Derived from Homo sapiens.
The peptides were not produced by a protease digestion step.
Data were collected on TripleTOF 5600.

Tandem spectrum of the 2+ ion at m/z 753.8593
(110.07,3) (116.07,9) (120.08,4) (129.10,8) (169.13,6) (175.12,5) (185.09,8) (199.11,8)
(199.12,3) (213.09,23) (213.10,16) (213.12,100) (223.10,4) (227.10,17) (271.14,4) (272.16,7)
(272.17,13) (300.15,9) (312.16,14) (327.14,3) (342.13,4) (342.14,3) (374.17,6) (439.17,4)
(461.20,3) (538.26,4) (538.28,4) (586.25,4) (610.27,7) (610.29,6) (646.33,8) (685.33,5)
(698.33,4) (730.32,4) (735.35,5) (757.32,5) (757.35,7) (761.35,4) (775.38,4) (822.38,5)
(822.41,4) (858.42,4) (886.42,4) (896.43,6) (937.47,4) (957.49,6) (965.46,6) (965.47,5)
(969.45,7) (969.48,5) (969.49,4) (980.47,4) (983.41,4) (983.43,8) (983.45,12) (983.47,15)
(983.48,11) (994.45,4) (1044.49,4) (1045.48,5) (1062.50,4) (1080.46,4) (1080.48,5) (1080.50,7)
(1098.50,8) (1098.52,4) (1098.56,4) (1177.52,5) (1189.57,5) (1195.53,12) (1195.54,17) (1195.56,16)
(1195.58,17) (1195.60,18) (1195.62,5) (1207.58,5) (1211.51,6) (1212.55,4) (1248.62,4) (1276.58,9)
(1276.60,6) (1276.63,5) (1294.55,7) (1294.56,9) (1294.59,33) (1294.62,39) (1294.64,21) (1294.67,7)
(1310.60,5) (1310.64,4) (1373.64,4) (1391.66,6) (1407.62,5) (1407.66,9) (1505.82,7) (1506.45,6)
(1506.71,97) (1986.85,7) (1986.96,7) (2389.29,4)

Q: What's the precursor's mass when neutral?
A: 1505.704 Da, from (m/z − 1.00728) × 2.

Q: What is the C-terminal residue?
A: Proline, written P.

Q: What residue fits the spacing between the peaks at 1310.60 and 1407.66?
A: Difference 97.06, in line with proline (P) (residue mass 97.05).

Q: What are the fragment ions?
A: y1 116.07; imm F 120.08; a2 169.13; y2 213.12; y3 300.15; b3 312.16; int. DPE 342.13; int. PEF 374.17; int. PEFS 461.20; b5 538.26; int. PEFSGK 646.33; b6 685.33; y7 735.35; y8 822.41; b9 957.49; y9 969.48; b10 1044.49; y10-H2O 1080.50; y10 1098.52; b11-H2O 1189.57; y11 1195.56; b11 1207.58; b12-H2O 1276.58; b12 1294.59; y12 1310.60; b13-H2O 1373.64; b13 1391.66; y13 1407.66; p 1506.71

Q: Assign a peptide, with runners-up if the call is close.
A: VPDPEFSGKSYSPP (prob. 99%)

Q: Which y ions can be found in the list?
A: y1, y2, y3, y7, y8, y9, y10, y11, y12 and y13.

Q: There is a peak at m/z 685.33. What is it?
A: At m/z 685.33: b6, corresponding to the first 6 residues (VPDPEF), charge 1+.

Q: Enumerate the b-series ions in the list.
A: b3, b5, b6, b9, b10, b11, b12 and b13.